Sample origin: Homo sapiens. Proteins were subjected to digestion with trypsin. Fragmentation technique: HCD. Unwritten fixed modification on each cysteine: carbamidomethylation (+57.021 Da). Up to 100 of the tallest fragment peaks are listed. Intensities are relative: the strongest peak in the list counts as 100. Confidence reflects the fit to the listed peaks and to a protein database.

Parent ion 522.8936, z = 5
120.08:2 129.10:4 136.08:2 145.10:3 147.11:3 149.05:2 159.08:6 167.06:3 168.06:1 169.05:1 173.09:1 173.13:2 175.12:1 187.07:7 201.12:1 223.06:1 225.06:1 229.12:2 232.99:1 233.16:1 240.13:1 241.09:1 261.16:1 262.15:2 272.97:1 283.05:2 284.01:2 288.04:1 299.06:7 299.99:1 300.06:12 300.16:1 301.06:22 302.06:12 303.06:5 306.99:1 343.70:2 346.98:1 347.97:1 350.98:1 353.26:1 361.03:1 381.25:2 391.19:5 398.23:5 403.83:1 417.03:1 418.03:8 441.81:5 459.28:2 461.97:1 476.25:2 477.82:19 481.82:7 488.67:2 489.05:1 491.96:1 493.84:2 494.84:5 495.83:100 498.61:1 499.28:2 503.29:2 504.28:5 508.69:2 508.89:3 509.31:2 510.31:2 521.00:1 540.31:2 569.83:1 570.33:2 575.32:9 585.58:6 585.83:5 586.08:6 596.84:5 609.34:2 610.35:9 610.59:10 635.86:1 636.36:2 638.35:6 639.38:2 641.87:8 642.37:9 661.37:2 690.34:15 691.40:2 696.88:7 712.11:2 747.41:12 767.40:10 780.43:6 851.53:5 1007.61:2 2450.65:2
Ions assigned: {"y1": 175.12, "y4": 503.29, "y7++": 476.25, "y8++": 540.31, "y9++": 596.84, "y9+++": 398.23, "y10++": 661.37, "y11++": 696.88, "y12++": 747.41, "y12+++": 498.61, "y19+++": 780.43, "y21^5": 508.69, "b2": 173.09, "b12-H2O++": 636.36, "a2": 145.10, "Imm-Y": 136.08, "y21^5 13C": 508.89}
Top hit: ATVGKRLDYITAEIKRYESQLR
Confidence: 90%
Mods: none
Molecular formula: C115H192N34O35
Calculated mass: 2609.4289 Da
Intensity explained: 13%
Taxon: Homo sapiens
Measured neutral mass: 2609.432 Da